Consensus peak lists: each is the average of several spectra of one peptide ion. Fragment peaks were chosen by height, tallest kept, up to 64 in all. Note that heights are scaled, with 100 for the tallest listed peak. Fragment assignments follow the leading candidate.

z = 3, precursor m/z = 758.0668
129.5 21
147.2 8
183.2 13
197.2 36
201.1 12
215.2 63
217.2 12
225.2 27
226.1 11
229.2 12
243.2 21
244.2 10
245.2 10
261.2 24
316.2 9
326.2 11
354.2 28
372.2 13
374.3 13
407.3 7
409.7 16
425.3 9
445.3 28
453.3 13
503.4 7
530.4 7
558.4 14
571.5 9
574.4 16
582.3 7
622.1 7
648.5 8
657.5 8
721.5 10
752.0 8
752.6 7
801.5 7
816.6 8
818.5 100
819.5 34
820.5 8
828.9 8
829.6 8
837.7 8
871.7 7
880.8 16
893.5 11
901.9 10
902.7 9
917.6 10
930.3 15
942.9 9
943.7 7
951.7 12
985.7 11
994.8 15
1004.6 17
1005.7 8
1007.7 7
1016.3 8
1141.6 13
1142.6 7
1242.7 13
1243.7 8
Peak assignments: y1 at 147.2, y2 at 261.2, y3 at 374.3, y4 at 503.4, y5 at 574.4, y6 at 721.5, y7 at 818.5, y7++ at 409.7, y8 at 917.6, y9 at 1004.6, y10 at 1141.6, y10++ at 571.5, y11 at 1242.7, y11++ at 622.1, y13++ at 752.0, y15++ at 901.9, b2 at 243.2, b3 at 372.2, y7-NH3 at 801.5, b2-H2O at 225.2, b3-H2O at 354.2, b4-H2O at 453.3, b5-H2O at 582.3, a2 at 215.2, y7 13C at 819.5, y9 13C at 1005.7, y10 13C at 1142.6, y11 13C at 1243.7
Plausible peptides:
1. ELEVEK[Acetyl]FITHSVPFAEINK	confident
Calculated monoisotopic mass: 2271.1787 Da; Cleavages seen: 15 of 18; Species: Zea mays

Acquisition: Material from Zea mays was analysed. Fragmentation used: HCD. Fragment tolerance: 0.5 m/z.